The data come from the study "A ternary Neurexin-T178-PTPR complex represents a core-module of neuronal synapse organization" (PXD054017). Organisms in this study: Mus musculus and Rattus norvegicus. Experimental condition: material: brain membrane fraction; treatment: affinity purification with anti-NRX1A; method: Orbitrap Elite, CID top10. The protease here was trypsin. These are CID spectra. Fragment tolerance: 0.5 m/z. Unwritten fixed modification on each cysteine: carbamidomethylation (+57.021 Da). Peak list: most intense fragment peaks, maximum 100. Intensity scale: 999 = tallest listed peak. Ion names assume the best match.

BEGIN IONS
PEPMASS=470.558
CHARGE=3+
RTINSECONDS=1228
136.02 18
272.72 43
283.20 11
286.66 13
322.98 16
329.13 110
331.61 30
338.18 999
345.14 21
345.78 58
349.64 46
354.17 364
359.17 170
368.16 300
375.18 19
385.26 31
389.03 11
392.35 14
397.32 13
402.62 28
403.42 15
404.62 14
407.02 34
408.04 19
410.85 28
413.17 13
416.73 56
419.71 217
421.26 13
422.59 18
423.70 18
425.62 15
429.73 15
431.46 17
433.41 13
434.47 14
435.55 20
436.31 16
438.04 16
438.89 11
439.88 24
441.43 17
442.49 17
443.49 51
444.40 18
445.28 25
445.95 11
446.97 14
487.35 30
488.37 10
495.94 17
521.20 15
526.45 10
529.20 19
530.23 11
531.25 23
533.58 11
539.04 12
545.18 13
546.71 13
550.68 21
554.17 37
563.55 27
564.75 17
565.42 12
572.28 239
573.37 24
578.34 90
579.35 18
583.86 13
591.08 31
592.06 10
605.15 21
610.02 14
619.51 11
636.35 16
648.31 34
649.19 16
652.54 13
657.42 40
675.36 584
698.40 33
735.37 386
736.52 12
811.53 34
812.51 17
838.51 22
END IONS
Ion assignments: 578.34 [y6] | 675.36 [y7] | 338.18 [y7^2+] | 838.51 [y8] | 419.71 [y8^2+] | 359.17 [b3] | 572.28 [b6] | 735.37 [b7] | 368.16 [b7^2+] | 416.73 [b8^2+] | 329.13 [y7-H2O^2+] | 573.37 [b6 13C] | 579.35 [y6 13C] | 736.52 [b7 13C]
Sequences that fit:
* SRN(deam)GGVYPGTSGEK 95%
Modified residues: deamidation on N3
Monoisotopic mass: 1408.6583 Da
Share of listed intensity explained: 64%
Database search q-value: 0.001
Precursor neutral mass: 1408.652 Da